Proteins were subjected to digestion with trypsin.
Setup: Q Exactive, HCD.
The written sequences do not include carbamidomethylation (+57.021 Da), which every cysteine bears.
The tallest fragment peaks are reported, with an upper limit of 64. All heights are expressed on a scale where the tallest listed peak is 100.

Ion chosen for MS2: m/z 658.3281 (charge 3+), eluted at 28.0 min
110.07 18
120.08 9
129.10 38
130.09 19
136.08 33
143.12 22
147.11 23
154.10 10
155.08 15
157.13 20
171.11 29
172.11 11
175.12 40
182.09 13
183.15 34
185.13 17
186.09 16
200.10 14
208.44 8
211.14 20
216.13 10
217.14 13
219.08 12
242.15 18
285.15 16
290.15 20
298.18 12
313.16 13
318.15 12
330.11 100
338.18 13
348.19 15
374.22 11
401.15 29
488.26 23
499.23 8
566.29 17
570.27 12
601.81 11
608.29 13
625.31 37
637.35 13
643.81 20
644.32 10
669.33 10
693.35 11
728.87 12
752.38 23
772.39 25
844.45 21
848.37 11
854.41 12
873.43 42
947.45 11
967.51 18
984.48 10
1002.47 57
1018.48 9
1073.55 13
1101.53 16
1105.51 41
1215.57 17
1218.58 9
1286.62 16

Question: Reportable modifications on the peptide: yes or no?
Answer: Yes. Mods: oxidation on M3.

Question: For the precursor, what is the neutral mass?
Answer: By the relation M = (m/z − 1.00728) × 3, M is 1971.962 Da.

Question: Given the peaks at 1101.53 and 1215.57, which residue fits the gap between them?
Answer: A residue mass of 114.04, that of asparagine (N), matches the observed gap of 114.04.

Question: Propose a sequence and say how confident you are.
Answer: QAM[+15.9949]AVAVANVETFHNAQR
Assignment confidence: very high

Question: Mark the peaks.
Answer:
ion	m/z
immonium H	110.07
immonium F	120.08
internal-AV-CO	143.12
internal-AV	171.11
a2	172.11
y1	175.12
b2-H2O	182.09
internal-AN	186.09
b2	200.10
internal-AM[+15.9949]	219.08
internal-AVA	242.15
internal-VAN	285.15
y5++	313.16
internal-M[+15.9949]AV	318.15
b3-NH3	330.11
y3	374.22
b4-NH3	401.15
y4	488.26
b5-H2O	499.23
b6-H2O	570.27
y10++	608.29
y5	625.31
y11++	643.81
b7-H2O	669.33
y12++	693.35
y13++	728.87
y6	772.39
b9-H2O	854.41
y7	873.43
y8-H2O	984.48
y8	1002.47
y9	1101.53
y10	1215.57
y11	1286.62

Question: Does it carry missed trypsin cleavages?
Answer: No missed sites.

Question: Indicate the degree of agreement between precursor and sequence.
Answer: Calculation gives m/z 658.3268, hence an error of +2.0 ppm.